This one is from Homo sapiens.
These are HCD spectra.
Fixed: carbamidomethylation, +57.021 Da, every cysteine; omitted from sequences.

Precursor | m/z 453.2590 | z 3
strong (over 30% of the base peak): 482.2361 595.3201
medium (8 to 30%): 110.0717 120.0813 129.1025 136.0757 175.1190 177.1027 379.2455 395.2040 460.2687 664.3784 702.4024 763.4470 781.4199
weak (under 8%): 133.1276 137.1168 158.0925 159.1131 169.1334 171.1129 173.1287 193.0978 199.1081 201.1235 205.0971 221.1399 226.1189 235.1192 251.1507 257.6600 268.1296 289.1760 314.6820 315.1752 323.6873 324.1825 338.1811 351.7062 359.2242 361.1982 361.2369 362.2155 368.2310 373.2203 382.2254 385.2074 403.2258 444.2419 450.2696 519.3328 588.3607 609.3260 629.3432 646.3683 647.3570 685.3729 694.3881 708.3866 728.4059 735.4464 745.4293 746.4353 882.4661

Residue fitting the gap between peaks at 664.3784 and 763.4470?
Observed 99.0686, residue mass 99.0684, matched to valine (V).

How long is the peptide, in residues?
Peptide length = 12 residues.

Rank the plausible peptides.
KIHPTSVISGYR
Conf.: secure

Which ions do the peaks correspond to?
ion	m/z
H immonium	110.0717
Y immonium	136.0757
y1-NH3	158.0925
int PT-CO	171.1129
int IS-CO	173.1287
y1	175.1190
int PT	199.1081
int IS	201.1235
int HP	235.1192
int IH	251.1507
b5²⁺	289.1760
b6-H2O²⁺	323.6873
b6-NH3²⁺	324.1825
y2	338.1811
b3-H2O	361.2369
b3-NH3	362.2155
b7-H2O²⁺	373.2203
b3	379.2455
b7²⁺	382.2254
int PTSV	385.2074
y3	395.2040
y4	482.2361
y5	595.3201
b6-H2O	646.3683
b6-NH3	647.3570
b6	664.3784
y6	694.3881
a7	735.4464
b7-H2O	745.4293
b7	763.4470
y7	781.4199
y8	882.4661

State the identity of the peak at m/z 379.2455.
The ion at m/z 379.2455 is b3, corresponding to the first 3 residues (KIH), charge 1+.